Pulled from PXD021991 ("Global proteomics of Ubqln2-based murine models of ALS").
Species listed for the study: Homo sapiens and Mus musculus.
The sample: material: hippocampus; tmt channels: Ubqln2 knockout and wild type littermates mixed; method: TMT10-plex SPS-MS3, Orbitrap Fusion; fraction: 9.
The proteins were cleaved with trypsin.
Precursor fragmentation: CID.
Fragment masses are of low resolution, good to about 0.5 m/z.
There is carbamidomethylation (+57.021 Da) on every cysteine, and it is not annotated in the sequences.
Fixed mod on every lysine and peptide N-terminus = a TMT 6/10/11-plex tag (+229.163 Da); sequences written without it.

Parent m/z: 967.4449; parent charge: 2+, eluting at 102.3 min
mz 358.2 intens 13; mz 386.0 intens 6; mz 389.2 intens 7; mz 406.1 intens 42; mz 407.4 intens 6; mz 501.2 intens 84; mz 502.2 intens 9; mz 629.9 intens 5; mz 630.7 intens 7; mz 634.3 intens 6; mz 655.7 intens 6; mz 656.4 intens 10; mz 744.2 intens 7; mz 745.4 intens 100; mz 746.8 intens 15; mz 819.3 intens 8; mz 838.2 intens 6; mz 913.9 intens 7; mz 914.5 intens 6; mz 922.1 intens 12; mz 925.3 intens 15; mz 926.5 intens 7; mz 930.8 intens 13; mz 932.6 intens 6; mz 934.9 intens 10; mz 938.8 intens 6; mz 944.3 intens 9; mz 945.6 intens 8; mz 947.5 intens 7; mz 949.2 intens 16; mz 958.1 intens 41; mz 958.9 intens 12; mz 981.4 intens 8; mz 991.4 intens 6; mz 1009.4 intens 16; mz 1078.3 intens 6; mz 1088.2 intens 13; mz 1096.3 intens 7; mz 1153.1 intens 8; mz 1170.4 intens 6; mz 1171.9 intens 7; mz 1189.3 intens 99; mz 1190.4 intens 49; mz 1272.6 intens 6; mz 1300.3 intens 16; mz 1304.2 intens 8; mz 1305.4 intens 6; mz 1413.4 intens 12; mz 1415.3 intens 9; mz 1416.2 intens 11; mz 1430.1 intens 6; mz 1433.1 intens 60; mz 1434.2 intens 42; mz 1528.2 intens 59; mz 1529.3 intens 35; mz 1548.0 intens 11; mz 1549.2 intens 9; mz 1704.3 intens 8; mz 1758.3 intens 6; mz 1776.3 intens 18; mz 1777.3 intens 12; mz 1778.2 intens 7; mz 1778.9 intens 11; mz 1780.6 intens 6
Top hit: GVN[Deamidated]EDTYSGFLDCAR
Assignment confidence: near certain
Mods: deamidation on N3; Precursor mass error: +1.3 ppm; Share of listed intensity explained: 63%; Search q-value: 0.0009; Protein: Mitochondrial glutamate carrier 1 (Slc25a22, Q9D6M3); Position in protein: 259-273; Protein's organism: Mus musculus; Order not shown by the fragments: G1-V2, C13-R15
Assignments: a2+ = 358.2 | b2+ = 386.0 | y3+ = 406.1 | b3+ = 501.2 | b3+ isotope = 502.2 | y5+ = 634.3 | b5+ = 745.4 | y7+ = 838.2 | y8+ = 925.3 | prec-H2O++ = 958.1 | a7+ = 981.4 | b7-H2O+ = 991.4 | b7+ = 1009.4 | b8-H2O+ = 1078.3 | y9+ = 1088.2 | b8+ = 1096.3 | b9+ = 1153.1 | y10+ = 1189.3 | y10+ isotope = 1190.4 | b10+ = 1300.3 | y11+ = 1304.2 | y11+ isotope = 1305.4 | b11+ = 1413.4 | y12-H2O+ = 1415.3 | y12+ = 1433.1 | y12+ isotope = 1434.2